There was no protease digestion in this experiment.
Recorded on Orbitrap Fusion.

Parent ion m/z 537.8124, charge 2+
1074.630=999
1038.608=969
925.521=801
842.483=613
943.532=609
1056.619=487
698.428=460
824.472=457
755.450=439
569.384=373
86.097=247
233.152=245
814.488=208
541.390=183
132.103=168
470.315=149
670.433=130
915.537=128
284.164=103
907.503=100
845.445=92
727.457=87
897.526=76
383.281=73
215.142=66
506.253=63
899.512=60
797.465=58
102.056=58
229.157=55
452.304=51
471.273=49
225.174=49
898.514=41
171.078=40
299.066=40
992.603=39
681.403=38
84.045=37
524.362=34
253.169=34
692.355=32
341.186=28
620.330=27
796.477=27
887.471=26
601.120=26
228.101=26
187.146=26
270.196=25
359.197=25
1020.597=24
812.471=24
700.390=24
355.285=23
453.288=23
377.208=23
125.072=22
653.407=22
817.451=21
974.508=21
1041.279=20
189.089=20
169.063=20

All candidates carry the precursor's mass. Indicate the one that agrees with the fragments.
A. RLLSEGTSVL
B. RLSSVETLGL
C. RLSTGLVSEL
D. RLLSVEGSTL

D
Match counts for b and y ions: 6 for A, 3 for B, 5 for C and 13 for D.

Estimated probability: 99%
Assigned peaks: {"y1": 132.103, "y2": 233.152, "y4": 377.208, "y5": 506.253, "y7": 692.355, "b2": 270.196, "b3": 383.281, "b4": 470.315, "b5": 569.384, "b6": 698.428, "b7": 755.450, "b8": 842.483, "b9": 943.532, "y2-H2O": 215.142, "y4-H2O": 359.197, "b2-NH3": 253.169, "b4-H2O": 452.304, "b4-NH3": 453.288, "b6-NH3": 681.403, "b8-H2O": 824.472, "b9-H2O": 925.521, "a3": 355.285, "a5": 541.390, "a6": 670.433, "a7": 727.457, "a8": 814.488, "a9": 915.537, "parent": 1074.630, "int. ST-H2O": 171.078, "int. ST": 189.089, "Imm-E-H2O": 84.045, "Imm-L/I": 86.097, "Imm-E": 102.056}